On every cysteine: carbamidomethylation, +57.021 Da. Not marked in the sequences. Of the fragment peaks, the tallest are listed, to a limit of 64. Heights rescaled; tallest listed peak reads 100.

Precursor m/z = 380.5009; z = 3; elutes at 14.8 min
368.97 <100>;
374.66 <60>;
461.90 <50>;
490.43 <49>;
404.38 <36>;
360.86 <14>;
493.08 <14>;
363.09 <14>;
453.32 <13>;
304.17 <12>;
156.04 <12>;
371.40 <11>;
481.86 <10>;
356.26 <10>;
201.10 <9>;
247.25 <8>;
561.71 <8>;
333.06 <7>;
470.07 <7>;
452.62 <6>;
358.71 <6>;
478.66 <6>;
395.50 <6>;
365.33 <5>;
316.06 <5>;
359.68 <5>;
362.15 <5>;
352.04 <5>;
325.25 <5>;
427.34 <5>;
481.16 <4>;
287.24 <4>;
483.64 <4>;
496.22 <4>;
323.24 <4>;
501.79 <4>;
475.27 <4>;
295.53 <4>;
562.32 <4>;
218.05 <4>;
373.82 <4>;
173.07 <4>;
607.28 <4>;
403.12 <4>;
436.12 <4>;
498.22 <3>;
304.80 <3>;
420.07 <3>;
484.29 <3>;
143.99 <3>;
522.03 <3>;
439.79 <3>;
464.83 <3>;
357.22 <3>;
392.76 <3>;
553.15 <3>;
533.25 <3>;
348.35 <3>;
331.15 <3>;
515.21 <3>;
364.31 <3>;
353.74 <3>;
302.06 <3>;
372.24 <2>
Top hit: CGDSLNHSLH (confidence 99%)
Formula: C45H70N16O17S | Error: -1.5 ppm | Backbone bonds with an ion: 8 of 9 | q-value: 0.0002 | Measured neutral mass: 1138.481 Da | Termini: one end was not made by the enzyme
Labelled peaks:
mz,ion
374.66,precursor-H2O+++
461.90,y8++
490.43,y9++
404.38,y7++
360.86,y6++
493.08,y4+ or b9++
304.17,y5++
156.04,y1+
356.26,y3+
247.25,y4++
333.06,b3+
218.05,b2+
607.28,y5+
420.07,b4+
357.22,y3+ iso1
533.25,b5+

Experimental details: Experimental condition: run type: standard; material: synthetic tryptic peptide pool. The peptide ions were fragmented by CID; the mass spectrometer was Orbitrap Fusion ETD. Fragment tolerance: 0.5 m/z. Sample: chemically synthesised peptides.